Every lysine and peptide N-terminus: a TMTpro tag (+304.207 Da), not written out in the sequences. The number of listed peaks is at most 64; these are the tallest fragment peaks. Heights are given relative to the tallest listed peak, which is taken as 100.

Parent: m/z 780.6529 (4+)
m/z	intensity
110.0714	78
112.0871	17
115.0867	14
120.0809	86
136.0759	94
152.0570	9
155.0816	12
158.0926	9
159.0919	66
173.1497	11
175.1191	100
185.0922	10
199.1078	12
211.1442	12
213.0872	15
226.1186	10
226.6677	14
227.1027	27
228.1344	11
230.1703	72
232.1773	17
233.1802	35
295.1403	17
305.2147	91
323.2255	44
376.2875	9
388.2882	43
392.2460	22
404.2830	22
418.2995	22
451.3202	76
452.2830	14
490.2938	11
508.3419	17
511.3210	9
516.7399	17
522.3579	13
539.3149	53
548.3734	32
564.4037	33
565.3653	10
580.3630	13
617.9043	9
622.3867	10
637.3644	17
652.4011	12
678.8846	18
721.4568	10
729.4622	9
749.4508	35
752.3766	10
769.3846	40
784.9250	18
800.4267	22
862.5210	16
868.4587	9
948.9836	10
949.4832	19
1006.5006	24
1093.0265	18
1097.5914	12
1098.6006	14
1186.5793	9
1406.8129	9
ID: SFPLWYEEALKDEEERAQDR - strong, 90%
Modifications: only the fixed ones
Elemental formula: C127[13C]14H213N31[15N]4O44
Calculated monoisotopic mass: 3118.5857 Da
Precursor error: -1.0 ppm
Share of listed intensity explained: 38%
Bonds covered: 6 of 19
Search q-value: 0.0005
Protein match: Melanoma-associated antigen 10 (MAGEA10, P43363)
Location: 325-344
Taxon: Homo sapiens
Order not fixed by the main ion series: P3-L4, W5-Y6, E7-D12, E13-D19
Interpreted peaks: 112.0871 = R-NH3 immonium, 120.0809 = F immonium, 136.0759 = Y immonium, 158.0926 = y1-NH3, 159.0919 = W immonium, 175.1191 = y1, 305.2147 = tag ion, 392.2460 = b1, 511.3210 = a2, 516.7399 = y8²⁺, 539.3149 = b2, 721.4568 = a4, 749.4508 = b4, 1098.6006 = b6

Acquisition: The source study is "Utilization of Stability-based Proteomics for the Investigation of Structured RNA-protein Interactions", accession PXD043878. Material from Homo sapiens was analysed. Sample details: strain: LNCaP; material: nuclear lysate. Digestion: trypsin. Instrument: Orbitrap Exploris 480 (fragmentation by HCD).